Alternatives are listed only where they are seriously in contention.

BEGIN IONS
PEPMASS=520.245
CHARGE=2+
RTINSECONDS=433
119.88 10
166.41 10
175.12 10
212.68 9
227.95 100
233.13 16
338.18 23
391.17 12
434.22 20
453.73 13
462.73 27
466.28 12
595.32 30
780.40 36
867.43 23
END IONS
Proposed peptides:
1) DGSGQEKYR | 99%
PTMs: none; Intensity explained: 55%; Backbone bonds with an ion: 7 of 8; From protein: Ras-related protein R-Ras2 (Rras2, P62071); Protein's organism: Mus musculus; Measured neutral mass: 1038.475 Da; Order not fixed by the main ion series: G4-Q5
Peak annotations: 175.12 [y1], 338.18 [y2], 434.22 [y7^2+], 453.73 [y8-18^2+], 462.73 [y8^2+], 466.28 [y3], 595.32 [y4], 780.40 [y6], 867.43 [y7]

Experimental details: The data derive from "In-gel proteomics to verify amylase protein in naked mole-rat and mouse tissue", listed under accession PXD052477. Organisms in this study: Mus musculus and Heterocephalus glaber. Recorded for this sample: extract: in-gel tryptic digest. The peptides come from proteins digested with trypsin. Precursors were fragmented using HCD; instrument: Orbitrap Exploris 480.